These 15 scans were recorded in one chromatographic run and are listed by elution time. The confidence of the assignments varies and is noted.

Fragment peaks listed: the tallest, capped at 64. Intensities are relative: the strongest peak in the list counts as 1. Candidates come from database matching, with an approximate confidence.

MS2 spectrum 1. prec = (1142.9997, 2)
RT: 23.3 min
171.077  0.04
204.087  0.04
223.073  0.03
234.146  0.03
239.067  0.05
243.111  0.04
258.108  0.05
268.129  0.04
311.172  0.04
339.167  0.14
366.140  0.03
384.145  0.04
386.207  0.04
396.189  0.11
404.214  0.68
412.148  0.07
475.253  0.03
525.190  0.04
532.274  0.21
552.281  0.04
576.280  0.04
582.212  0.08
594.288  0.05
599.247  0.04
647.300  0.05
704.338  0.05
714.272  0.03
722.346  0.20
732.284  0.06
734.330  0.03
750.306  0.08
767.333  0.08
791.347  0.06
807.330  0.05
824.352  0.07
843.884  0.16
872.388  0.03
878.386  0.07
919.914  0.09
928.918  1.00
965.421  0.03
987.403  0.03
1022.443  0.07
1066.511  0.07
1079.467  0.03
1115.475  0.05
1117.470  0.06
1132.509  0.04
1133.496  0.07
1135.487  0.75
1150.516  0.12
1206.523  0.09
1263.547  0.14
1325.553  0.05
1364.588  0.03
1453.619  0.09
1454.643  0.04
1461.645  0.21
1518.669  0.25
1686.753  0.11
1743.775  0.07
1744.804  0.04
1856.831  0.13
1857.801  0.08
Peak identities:
ion	m/z
int(P(ox)G)	171.08
y2	234.15
int(AGN)	243.11
b3	258.11
int(P(ox)GP)	268.13
int(P(ox)GPA)	339.17
y4-H2O	386.21
int(P(ox)GPAG)	396.19
y4	404.21
b5-NH3	412.15
y5	475.25
b6-NH3	525.19
y6	532.27
b7-NH3	582.21
b7	599.25
y7	647.30
y8	734.33
b9-NH3	750.31
b9	767.33
y9	791.35
b10-NH3	807.33
b10	824.35
y20++	843.88
y21++	872.39
y10	878.39
y22-H2O++	919.91
y22++	928.92
y11	965.42
b12	1022.44
b13	1079.47
y13-H2O	1117.47
b14-H2O	1132.51
b14-NH3	1133.50
y13	1135.49
b14	1150.52
y14	1206.52
b15	1263.55
y16	1364.59
y17	1461.65
y18	1518.67
y20	1686.75
y21	1743.78
y22	1856.83
Peptide: GEAGNP(ox)GPAGPTGAP(ox)GSSGSDGAP(ox)GSK
P(correct): 75%

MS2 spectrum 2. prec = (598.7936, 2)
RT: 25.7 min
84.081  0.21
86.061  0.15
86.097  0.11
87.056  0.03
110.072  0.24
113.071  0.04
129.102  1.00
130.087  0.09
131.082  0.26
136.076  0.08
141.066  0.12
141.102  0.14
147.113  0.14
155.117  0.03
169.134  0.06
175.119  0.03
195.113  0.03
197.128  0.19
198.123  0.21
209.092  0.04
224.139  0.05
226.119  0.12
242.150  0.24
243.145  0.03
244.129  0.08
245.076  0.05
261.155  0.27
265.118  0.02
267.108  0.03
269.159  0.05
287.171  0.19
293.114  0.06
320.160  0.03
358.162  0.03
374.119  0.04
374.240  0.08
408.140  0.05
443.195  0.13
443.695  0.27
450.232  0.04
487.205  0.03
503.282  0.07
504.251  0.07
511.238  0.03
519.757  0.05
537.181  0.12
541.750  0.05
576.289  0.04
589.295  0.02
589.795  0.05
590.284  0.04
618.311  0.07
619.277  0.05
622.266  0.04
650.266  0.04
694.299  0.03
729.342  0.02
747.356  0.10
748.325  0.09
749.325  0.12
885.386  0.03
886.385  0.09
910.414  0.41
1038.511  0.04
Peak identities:
ion	m/z
imm. K-NH3	84.08
imm. L/I	86.10
imm. N	87.06
y1-H2O	129.10
y1-NH3	130.09
a2	131.08
imm. Y	136.08
b2-H2O	141.07
y1	147.11
y2-H2O	243.15
y2-NH3	244.13
y2	261.16
b3-H2O	269.16
b3	287.17
int(DEI)	358.16
int(EDE)	374.12
y3	374.24
int(YED)	408.14
b4	450.23
int(EDEI)	487.21
y4	503.28
y8++	519.76
int(YEDE)	537.18
prec-NH3++	590.28
y5	618.31
b6	694.30
y6-H2O	729.34
y6	747.36
y7	910.41
y8	1038.51
Peptide: TGKYEDEINK
P(correct): 70%

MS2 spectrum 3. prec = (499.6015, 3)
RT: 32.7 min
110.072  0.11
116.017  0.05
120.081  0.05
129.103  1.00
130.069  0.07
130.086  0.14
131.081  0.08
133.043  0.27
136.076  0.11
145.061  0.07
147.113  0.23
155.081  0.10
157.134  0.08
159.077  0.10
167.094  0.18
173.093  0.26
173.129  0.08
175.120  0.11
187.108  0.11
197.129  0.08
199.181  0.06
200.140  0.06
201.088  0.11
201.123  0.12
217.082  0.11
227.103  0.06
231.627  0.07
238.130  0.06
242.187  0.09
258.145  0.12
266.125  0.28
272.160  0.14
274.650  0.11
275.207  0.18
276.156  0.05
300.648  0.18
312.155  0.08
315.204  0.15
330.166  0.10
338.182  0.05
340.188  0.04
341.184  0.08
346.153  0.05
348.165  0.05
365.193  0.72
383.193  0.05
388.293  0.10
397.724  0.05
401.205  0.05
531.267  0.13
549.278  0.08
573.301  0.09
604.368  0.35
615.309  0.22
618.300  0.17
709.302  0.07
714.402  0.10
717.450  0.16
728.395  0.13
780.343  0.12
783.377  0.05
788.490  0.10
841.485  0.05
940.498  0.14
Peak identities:
ion	m/z
imm. H	110.07
y1-H2O	129.10
y1-NH3	130.09
imm. C(cam)	133.04
y1	147.11
a1	167.09
b4++	231.63
a2	238.13
b2	266.13
int(AIS)	272.16
y2	275.21
int(ISE-H2O)	312.16
int(ISE)	330.17
b6-H2O++	346.15
b3	365.19
y3	388.29
int(AISE)	401.21
b5-H2O	531.27
b5	549.28
y5	604.37
b6	709.30
y6	717.45
b7	780.34
y7	788.49
Peptide: (cam)-HAVPSC(cam)AISEIKK
P(correct): 70%

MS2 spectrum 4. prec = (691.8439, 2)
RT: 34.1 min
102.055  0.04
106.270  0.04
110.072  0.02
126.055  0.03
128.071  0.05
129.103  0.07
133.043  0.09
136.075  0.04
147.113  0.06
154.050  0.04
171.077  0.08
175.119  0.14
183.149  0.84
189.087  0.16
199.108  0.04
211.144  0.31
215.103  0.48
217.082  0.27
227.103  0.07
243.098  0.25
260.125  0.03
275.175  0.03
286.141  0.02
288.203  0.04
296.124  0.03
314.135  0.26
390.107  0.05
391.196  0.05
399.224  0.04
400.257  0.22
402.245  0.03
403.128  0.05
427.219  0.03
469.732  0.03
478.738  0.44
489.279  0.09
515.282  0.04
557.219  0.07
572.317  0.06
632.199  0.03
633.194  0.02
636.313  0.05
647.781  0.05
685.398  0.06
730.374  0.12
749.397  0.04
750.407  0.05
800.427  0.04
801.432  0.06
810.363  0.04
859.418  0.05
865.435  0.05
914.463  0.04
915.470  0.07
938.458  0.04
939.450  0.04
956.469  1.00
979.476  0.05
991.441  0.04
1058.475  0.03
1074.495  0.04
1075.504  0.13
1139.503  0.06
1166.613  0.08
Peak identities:
ion	m/z
imm. E	102.06
y1-H2O	129.10
y1	147.11
int(PI-CO)	183.15
a2	189.09
int(EP-CO)	199.11
int(PI)	211.14
b2	217.08
int(EP)	227.10
a3	286.14
b3-H2O	296.12
b3	314.14
a4	399.22
y4	400.26
b4	427.22
y9-H2O++	469.73
y9++	478.74
int(PESND(me))	557.22
y7	730.37
y8	859.42
y9-H2O	938.46
y9-NH3	939.45
y9	956.47
y11	1166.61
Peptide: SEPIPESND(me)GPVK
P(correct): 60%

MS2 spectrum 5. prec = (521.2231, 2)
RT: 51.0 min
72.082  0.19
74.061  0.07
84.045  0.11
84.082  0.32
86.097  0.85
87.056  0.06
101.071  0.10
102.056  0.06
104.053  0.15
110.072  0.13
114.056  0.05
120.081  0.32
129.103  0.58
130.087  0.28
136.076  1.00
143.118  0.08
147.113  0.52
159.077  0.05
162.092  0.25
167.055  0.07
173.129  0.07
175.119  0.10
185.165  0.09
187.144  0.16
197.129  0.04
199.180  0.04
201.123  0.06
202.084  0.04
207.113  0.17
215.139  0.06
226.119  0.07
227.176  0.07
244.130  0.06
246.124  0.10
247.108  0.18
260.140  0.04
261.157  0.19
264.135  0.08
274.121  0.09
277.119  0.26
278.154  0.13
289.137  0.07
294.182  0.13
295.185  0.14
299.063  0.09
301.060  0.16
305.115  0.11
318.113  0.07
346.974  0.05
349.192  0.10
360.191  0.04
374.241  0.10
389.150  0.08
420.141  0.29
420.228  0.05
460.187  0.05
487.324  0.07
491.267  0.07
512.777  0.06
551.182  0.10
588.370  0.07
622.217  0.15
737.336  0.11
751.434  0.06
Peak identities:
ion	m/z
imm. K-NH3	84.08
imm. M	104.05
y1-H2O	129.10
y1-NH3	130.09
imm. Y	136.08
y1	147.11
a1	162.09
int(MAA)	274.12
a2	277.12
y2	278.15
b2	305.12
int(DMA)	318.11
y3	349.19
int(DMAA)	389.15
b3	420.14
y4	420.23
y5	491.27
b4	551.18
b5	622.22
y7	737.34
Peptide: (+26)-YDDMAAAMK
P(correct): 90%
Explained intensity: 49%; Backbone bonds with an ion: 7 of 8; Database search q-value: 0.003; Stretches of unproven order: Y1-D2

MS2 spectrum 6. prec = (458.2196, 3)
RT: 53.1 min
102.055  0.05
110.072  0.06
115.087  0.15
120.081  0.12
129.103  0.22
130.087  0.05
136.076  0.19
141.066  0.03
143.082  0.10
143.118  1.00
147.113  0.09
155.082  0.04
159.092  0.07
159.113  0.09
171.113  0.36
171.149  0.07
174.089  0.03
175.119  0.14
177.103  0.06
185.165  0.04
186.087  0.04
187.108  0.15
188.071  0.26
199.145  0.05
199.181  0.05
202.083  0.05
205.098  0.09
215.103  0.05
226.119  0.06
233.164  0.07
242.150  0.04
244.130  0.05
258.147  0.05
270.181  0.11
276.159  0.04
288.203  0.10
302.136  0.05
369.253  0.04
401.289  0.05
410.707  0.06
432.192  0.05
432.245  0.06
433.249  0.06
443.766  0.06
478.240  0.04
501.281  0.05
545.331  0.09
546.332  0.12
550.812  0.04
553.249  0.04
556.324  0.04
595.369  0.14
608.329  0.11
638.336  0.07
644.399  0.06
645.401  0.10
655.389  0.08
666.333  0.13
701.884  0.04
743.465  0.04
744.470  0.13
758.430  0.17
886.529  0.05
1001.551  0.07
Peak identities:
ion	m/z
imm. H	110.07
imm. Y	136.08
imm. W	159.09
y1	205.10
b8++	410.71
b5	553.25
a6	638.34
b6	666.33
Peptide: SRDHGLPGYNAW
P(correct): 55%

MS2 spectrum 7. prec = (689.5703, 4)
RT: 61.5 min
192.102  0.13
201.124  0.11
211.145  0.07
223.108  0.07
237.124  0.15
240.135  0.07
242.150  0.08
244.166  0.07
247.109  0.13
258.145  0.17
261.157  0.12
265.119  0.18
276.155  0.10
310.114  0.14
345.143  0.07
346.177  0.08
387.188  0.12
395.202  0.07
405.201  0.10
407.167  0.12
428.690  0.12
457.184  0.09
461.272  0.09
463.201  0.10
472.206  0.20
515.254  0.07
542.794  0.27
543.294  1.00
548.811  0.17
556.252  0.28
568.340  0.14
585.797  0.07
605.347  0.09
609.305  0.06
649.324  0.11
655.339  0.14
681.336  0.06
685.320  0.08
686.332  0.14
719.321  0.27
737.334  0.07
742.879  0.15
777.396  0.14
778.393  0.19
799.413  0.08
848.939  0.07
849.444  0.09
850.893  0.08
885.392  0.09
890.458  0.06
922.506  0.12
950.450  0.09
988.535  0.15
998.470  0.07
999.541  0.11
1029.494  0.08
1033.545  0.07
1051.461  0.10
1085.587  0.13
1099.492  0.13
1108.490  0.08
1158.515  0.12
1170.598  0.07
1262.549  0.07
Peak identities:
ion	m/z
y2-H2O	258.15
y2	276.16
b2	310.11
y3-H2O	387.19
y3	405.20
b6++	428.69
b3	457.18
b7-H2O++	463.20
b7++	472.21
b4	556.25
b10++	649.32
y5	655.34
prec-NH3++++	685.32
b5	719.32
y7	885.39
y15++	950.45
y8	998.47
y9	1158.52
Peptide: (cam)-HDFVYHSIIQYHC(cam)IDDHIEEK
P(correct): 75%

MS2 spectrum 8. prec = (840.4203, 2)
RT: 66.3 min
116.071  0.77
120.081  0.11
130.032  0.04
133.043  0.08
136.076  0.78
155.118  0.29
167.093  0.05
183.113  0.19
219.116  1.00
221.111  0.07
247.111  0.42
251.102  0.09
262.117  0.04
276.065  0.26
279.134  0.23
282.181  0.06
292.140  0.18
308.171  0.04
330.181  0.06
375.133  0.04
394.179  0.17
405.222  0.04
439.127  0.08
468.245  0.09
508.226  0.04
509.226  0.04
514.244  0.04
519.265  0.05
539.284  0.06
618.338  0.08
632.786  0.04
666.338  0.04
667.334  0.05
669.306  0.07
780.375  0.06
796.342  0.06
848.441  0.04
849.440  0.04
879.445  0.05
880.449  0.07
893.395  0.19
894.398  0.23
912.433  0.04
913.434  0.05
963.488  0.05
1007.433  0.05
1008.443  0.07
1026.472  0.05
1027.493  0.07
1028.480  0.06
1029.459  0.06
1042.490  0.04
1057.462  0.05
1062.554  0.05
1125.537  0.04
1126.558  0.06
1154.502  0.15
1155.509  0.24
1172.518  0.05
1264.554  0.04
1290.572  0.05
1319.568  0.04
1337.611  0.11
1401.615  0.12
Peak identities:
ion	m/z
a2	155.12
b2	183.11
b3	282.18
b5	468.25
b6	539.28
y9	1042.49
Peptide: (+26)-VGVEGAVTGWDLDHAK
P(correct): 25%

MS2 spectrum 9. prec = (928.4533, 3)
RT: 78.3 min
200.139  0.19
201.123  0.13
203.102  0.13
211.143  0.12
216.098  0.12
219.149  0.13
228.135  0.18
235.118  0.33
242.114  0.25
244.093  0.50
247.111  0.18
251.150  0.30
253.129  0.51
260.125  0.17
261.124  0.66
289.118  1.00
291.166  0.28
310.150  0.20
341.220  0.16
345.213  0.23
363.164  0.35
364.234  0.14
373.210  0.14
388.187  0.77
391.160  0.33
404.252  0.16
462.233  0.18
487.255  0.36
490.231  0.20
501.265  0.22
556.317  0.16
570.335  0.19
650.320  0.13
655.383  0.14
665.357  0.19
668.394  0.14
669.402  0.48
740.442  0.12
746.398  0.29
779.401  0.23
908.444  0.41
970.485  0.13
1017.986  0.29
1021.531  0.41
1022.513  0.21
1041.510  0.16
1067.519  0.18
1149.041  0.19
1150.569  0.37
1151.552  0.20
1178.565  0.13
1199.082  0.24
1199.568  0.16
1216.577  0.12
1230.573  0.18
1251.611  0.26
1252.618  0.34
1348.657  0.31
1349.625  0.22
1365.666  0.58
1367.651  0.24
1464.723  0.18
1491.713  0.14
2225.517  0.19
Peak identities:
ion	m/z
a2	261.12
b2	289.12
b3	388.19
b4	487.26
b5	650.32
y6	746.40
y8	970.49
y18++	1017.99
y19++	1067.52
y20++	1149.04
Peptide: (+26)-DFVVYVGVEDLDDLHASHPHHVEK
P(correct): 35%

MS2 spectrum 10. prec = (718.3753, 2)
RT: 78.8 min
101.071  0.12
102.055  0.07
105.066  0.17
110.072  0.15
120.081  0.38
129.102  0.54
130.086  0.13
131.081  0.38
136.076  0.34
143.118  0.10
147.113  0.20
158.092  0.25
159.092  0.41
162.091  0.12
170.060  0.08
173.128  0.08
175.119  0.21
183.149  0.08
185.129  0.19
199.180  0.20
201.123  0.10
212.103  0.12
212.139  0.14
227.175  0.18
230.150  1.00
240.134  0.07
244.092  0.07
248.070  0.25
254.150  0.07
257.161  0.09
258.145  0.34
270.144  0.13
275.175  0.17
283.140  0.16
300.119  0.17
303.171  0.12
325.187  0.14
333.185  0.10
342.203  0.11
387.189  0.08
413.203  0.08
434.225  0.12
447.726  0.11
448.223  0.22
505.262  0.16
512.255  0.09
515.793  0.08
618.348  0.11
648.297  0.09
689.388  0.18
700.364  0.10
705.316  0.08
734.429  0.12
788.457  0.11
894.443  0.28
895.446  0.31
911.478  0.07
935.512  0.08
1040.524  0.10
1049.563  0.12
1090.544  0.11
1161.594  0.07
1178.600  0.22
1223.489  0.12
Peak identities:
ion	m/z
imm. E	102.06
imm. F	120.08
y1-H2O	129.10
y1-NH3	130.09
a1	131.08
y1	147.11
a2	230.15
b2-H2O	240.13
b2	258.15
b3	387.19
y4	434.23
y5	505.26
y6	618.35
b5	648.30
y7	689.39
y8	788.46
y9	935.51
y10	1049.56
y11-NH3	1161.59
y11	1178.60
Peptide: (cam)-TVENFVALATGEK
P(correct): 55%

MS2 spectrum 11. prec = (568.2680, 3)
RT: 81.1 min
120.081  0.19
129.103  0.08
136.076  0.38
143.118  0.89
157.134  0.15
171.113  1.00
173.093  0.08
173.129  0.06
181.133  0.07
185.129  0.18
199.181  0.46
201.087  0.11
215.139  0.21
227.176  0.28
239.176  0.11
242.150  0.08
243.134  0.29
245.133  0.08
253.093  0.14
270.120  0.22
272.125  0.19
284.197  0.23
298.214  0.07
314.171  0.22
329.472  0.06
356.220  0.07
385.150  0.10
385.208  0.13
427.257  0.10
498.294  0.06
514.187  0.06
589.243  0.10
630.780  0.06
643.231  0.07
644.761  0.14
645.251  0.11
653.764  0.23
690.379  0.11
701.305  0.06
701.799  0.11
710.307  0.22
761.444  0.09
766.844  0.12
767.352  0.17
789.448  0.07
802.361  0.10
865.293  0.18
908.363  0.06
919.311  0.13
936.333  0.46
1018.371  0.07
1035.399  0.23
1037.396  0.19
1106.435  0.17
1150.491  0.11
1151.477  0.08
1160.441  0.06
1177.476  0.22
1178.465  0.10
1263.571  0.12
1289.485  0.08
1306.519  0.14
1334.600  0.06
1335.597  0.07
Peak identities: nothing assigned
Peptide: unidentified

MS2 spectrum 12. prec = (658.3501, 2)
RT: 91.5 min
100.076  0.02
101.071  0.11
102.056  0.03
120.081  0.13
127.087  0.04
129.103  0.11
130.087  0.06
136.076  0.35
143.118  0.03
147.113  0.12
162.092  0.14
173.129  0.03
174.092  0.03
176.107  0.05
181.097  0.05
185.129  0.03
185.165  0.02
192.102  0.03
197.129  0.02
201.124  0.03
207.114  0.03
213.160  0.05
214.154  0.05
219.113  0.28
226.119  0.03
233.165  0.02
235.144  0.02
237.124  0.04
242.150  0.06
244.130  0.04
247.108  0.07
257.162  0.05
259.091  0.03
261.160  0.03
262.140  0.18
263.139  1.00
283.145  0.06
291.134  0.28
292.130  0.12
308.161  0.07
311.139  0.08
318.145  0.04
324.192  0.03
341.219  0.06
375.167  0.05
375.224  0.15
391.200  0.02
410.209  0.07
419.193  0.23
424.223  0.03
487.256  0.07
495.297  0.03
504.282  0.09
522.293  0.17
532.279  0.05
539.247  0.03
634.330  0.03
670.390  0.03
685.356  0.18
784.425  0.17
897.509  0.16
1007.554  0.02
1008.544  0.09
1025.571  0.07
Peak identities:
ion	m/z
a1	100.08
imm. Q	101.07
imm. F	120.08
y1-H2O	129.10
y1-NH3	130.09
imm. Y	136.08
y1	147.11
int(LV-CO)	185.17
int(LV)	213.16
int(QL-CO)	214.15
int(FL-CO)	233.17
int(QL)	242.15
y2-H2O	244.13
int(FL)	261.16
y2	262.14
a2	263.14
int(YF-CO)	283.15
b2	291.13
int(YQ)	292.13
int(YF)	311.14
int(QLV)	341.22
y3	375.22
a3	391.20
int(VYF)	410.21
b3	419.19
int(YFL)	424.22
y4-H2O	504.28
y4	522.29
b4	532.28
y5	685.36
y6	784.43
y7	897.51
y8-H2O	1007.55
y8-NH3	1008.54
y8	1025.57
Peptide: (+26)-TYQLVYFLDK
P(correct): 80%

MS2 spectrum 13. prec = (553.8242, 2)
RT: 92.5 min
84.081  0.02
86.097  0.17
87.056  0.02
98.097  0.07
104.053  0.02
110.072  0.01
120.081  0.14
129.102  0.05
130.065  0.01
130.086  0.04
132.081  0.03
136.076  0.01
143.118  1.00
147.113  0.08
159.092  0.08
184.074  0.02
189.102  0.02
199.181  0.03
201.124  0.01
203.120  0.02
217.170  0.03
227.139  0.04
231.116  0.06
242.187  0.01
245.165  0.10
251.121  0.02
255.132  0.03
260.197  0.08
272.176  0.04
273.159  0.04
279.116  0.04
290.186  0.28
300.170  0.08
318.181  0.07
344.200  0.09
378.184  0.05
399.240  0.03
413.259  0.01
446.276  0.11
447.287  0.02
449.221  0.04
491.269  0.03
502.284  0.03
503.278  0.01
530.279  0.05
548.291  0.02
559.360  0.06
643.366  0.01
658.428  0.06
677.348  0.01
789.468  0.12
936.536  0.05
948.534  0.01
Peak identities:
ion	m/z
imm. K-NH3	84.08
imm. L/I	86.10
imm. M	104.05
imm. F	120.08
y1-H2O	129.10
y1-NH3	130.09
a1	143.12
y1	147.11
imm. W	159.09
int(MV-CO)	203.12
int(MV)	231.12
y2-H2O	242.19
int(FM-CO)	251.12
y2	260.20
int(FM)	279.12
a2	290.19
b2-H2O	300.17
b2	318.18
int(MVL)	344.20
int(FMV)	378.18
int(VLW)	399.24
y3	446.28
b3	449.22
int(FMVL)	491.27
b4-H2O	530.28
b4	548.29
y4	559.36
b5-H2O	643.37
y5	658.43
y6	789.47
y7	936.54
Peptide: (cam)-LFMVLWLK
P(correct): 85%
Chemical formula: C56H87N11O10S; Explained intensity: 83%; Backbone bonds with an ion: 7 of 7; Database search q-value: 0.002; Stretches of unproven order: none

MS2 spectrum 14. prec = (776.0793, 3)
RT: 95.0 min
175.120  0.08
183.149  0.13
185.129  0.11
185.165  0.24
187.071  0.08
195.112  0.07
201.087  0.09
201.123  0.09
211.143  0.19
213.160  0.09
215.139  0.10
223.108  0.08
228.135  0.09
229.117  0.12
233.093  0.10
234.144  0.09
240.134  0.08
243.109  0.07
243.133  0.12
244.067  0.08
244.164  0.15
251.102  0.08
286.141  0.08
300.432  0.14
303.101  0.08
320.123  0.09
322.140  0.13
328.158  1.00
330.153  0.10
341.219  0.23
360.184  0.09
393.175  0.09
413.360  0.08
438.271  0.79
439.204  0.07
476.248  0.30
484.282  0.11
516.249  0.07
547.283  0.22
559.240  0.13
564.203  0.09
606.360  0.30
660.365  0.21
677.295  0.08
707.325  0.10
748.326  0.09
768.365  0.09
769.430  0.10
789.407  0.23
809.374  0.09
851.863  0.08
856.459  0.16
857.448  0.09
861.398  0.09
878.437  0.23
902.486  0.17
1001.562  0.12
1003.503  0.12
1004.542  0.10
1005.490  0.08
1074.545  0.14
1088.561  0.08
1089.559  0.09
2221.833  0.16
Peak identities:
ion	m/z
a2	223.11
b2-H2O	233.09
y2	234.14
b2	251.10
b3	322.14
b4	393.18
y5	476.25
y6	547.28
y7	660.37
y8	789.41
y9	902.49
y10	1001.56
Peptide: YSAAILEYLTAEVLELAGNASK
P(correct): 90%
Chemical formula: C105H168N24O35; Explained intensity: 20%; Backbone bonds with an ion: 10 of 21; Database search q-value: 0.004; Stretches of unproven order: Y1-S2, I5-E12, G18-A20, S21-K22

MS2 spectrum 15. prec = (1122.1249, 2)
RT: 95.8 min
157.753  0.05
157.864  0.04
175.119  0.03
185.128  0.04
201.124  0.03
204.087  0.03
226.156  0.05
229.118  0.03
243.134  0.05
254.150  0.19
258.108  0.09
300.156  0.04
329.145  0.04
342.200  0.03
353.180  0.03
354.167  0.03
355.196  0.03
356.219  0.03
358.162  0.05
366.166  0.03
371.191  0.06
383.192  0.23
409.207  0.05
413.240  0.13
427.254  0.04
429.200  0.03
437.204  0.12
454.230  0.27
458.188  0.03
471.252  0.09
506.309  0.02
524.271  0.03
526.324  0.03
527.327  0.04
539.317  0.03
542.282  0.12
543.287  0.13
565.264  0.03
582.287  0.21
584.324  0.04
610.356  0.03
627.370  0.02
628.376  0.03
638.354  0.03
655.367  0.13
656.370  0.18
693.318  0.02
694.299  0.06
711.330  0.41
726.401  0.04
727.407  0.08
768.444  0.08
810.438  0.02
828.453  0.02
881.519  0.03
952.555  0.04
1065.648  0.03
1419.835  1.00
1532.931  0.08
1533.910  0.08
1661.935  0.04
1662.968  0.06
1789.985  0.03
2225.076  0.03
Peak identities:
ion	m/z
y1	175.12
int(LA)	185.13
a2	226.16
int(EI)	243.13
b2	254.15
int(QE)	258.11
int(EAQ)	329.15
int(QEI-H2O)	353.18
a3	355.20
b3-NH3	366.17
int(QEI)	371.19
b3	383.19
b4-NH3	437.20
b4	454.23
int(EAQE)	458.19
y4	506.31
int(PSGLLA)	539.32
b5-NH3	565.26
b5	582.29
b6-H2O	693.32
b6-NH3	694.30
b6	711.33
y6	768.44
y7	881.52
y8	952.56
y9	1065.65
y13	1419.84
y14	1532.93
Peptide: (+26)-LNEAQEIPSGLLALYVLAFR
P(correct): 85%
Explained intensity: 64%; Backbone bonds with an ion: 12 of 19; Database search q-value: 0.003; From protein: Transcobalamin 1 (TCN1, A0A0B4UD87); Stretches of unproven order: L1-N2, P8-L11, Y15-V16, L17-F19

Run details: Experimental condition: organism: Leucoraja erinacea (little skate); material: ampullae of Lorenzini hydrogel; extract: tryptic digest, MCX solid phase extraction. Protein cleavage by trypsin. MS2 fragmentation method: HCD.